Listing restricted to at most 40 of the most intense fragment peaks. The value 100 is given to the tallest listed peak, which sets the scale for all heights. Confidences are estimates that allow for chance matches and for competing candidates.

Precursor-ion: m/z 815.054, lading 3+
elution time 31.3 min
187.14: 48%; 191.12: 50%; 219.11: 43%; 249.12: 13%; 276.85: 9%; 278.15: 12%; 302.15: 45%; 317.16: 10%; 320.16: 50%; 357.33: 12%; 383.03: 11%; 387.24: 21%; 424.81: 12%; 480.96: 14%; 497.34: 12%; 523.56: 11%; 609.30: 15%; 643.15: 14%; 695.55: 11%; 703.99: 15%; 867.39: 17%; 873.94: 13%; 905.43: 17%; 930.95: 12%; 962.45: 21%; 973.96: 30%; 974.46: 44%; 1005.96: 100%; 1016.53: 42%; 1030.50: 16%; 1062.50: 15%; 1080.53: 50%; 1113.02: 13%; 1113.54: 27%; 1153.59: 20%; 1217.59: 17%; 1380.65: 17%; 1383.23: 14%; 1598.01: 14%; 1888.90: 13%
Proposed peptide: AFTISDNSQVYHPRPM(ox)YAAMK
Confidence: 85%
Molecular formula: C108H163N29O32S2
Explained intensity: 65%
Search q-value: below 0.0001
Protein match: DUF541 domain-containing protein (Fjoh_4501, A5FBC4)
Fragment ions:
187.14: 48% [unknown]; 191.12: 50% [a2]; 219.11: 43% [b2]; 249.12: 13% [FT internal]; 276.85: 9% [unknown]; 278.15: 12% [y2]; 302.15: 45% [b3-H2O]; 317.16: 10% [unknown]; 320.16: 50% [b3]; 357.33: 12% [unknown]; 383.03: 11% [unknown]; 387.24: 21% [unknown]; 424.81: 12% [unknown]; 480.96: 14% [unknown]; 497.34: 12% [unknown]; 523.56: 11% [unknown]; 609.30: 15% [y10^2]; 643.15: 14% [unknown]; 695.55: 11% [unknown]; 703.99: 15% [unknown]; 867.39: 17% [unknown]; 873.94: 13% [unknown]; 905.43: 17% [unknown]; 930.95: 12% [unknown]; 962.45: 21% [y16^2]; 973.96: 30% [y17-CH4SO^2]; 974.46: 44% [y17-CH4SO^2 M+1]; 1005.96: 100% [y17^2]; 1016.53: 42% [y9-CH4SO]; 1030.50: 16% [y18-CH4SO^2]; 1062.50: 15% [y18^2]; 1080.53: 50% [y9]; 1113.02: 13% [y19^2]; 1113.54: 27% [unknown]; 1153.59: 20% [y10-CH4SO]; 1217.59: 17% [y10]; 1380.65: 17% [y11]; 1383.23: 14% [unknown]; 1598.01: 14% [unknown]; 1888.90: 13% [unknown]

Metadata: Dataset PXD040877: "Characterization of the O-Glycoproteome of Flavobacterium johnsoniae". The sample is from Flavobacterium johnsoniae UW101. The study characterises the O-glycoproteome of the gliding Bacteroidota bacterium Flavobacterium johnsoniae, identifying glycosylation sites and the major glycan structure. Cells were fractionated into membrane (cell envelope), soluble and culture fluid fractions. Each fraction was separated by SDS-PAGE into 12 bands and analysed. Sample conditions: strain: UW101; extract: SDS-PAGE gel bands, trypsin digest. Proteins were cut into peptides with trypsin. The instrument was Orbitrap Fusion Lumos.